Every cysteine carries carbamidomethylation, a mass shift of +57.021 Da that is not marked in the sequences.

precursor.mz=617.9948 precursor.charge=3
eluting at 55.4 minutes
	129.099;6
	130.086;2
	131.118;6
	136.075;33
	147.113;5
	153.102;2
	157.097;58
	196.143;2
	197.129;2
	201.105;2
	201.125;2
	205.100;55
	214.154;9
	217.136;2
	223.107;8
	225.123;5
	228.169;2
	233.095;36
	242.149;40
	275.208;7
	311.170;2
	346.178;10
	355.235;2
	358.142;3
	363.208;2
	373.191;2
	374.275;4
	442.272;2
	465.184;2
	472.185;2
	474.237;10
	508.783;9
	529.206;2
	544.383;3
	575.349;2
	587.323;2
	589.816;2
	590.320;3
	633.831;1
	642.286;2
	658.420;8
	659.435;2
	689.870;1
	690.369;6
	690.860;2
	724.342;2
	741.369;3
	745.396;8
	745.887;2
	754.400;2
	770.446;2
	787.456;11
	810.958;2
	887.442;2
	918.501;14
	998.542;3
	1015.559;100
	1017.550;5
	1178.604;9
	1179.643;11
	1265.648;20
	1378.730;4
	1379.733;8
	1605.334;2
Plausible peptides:
1. TMLQISYPMENGIVKK - 99%
Elemental formula: C82H138N20O24S2
Matched intensity: 71%
Cleavages seen: 13 of 15
Protein: Actin-related protein 2 (SMACR_06923, A0A8S8ZVW7)
Organism: Sordaria macrospora
Residues the ladder does not order: T1-M2, G12-I13
Peak assignments: 130.086 [y1-NH3], 136.075 [imm. Y], 147.113 [y1], 205.100 [a2], 214.154 [LQ-CO internal], 228.169 [VK internal], 233.095 [b2], 242.149 [LQ internal], 275.208 [y2], 346.178 [b3], 355.235 [LQI internal], 358.142 [PME internal], 373.191 [MLQ internal], 374.275 [y3], 472.185 [PMEN internal], 474.237 [b4], 529.206 [PMENG internal], 544.383 [y5], 587.323 [b5], 589.816 [y10++], 642.286 [PMENGI internal], 658.420 [y6], 689.870 [y12++], 745.396 [y13-NH3++], 770.446 [y7-NH3], 787.456 [y7], 918.501 [y8], 998.542 [y9-NH3], 1015.559 [y9], 1178.604 [y10], 1265.648 [y11], 1378.730 [y12]

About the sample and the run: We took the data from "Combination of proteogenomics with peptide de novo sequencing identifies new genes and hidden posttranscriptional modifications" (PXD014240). The sample was sourced from Sordaria macrospora. Sample details: strain: R19027 (wild type); genotype: wild type; genome: PRJNA391581; material: mycelium; time: 7 days; medium: BMM liquid medium; method: trypsin digestion, pH 8. Digestion was done with trypsin.